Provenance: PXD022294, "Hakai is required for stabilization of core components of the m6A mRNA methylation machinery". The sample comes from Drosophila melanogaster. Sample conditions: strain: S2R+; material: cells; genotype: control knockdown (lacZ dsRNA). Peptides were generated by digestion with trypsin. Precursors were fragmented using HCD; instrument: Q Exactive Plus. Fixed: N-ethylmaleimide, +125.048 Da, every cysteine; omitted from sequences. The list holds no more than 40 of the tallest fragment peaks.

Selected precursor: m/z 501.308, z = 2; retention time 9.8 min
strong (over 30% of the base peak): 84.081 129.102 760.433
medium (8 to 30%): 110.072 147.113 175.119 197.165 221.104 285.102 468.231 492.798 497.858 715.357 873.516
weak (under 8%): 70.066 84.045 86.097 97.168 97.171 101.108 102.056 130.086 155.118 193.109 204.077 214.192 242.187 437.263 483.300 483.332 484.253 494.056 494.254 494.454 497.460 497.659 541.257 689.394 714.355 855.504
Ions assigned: 147.113 (y1 +K), 689.394 (y7), 760.433 (y8 +A), 873.516 (y9 +I), 437.263 (y9++), 242.187 (b2 +KI), 855.504 (b9), 129.102 (y1-H2O), 130.086 (y1-NH3), 101.108 (a1), 214.192 (a2), 492.798 (p-NH3++), 84.081 (K-NH3 immonium), 86.097 (L/I immonium)
Possible identities:
#1 KIAGGNVSKK	90%
Molecular formula: C43H80N14O13
Monoisotopic mass: 1000.6029 Da
Explained intensity: 59%
Cleavages seen: 4 of 9
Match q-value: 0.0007
Protein: Aluminum tubes, isoform G (alt, Q960Y8)
Taxon: Drosophila melanogaster
Precursor neutral mass: 1000.601 Da
Order not fixed by the main ion series: G4-K9